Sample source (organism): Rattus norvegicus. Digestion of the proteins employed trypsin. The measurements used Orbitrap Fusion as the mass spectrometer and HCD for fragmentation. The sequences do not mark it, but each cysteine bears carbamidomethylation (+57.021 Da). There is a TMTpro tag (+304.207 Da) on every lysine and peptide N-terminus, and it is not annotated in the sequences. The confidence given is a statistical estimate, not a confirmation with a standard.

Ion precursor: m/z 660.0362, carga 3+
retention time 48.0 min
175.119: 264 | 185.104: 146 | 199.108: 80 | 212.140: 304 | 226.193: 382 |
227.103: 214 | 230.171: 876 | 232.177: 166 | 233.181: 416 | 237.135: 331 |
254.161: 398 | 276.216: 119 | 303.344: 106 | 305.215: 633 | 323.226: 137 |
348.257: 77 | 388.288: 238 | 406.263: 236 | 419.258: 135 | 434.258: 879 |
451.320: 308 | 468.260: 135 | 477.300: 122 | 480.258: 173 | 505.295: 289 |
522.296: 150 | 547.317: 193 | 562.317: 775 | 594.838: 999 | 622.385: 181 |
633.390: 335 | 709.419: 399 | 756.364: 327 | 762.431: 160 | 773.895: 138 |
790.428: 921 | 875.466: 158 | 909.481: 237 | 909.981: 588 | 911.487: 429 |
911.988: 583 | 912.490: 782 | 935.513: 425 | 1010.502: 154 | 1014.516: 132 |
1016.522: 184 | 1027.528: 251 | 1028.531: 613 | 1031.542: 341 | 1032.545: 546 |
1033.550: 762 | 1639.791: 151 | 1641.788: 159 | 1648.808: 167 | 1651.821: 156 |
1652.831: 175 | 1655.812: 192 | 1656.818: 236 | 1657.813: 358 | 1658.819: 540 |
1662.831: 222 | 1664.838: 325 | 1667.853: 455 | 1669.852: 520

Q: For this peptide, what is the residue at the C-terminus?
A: Lysine, i.e. K.

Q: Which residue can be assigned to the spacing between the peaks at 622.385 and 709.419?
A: Gap of 87.034 observed, consistent with residue mass 87.032 for serine (S).

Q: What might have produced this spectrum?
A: EAGVEPRPESGNK, 0.99

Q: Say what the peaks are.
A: 305.215 is whole tag; 406.263 is a1; 434.258 is b1; 451.320 is y1; 468.260 is y6++; 477.300 is a2; 480.258 is internal EPRP; 505.295 is b2; 522.296 is b7++; 562.317 is b3; 594.838 is y8++; 622.385 is y3; 709.419 is y4; 762.431 is a5; 790.428 is b5; 935.513 is y6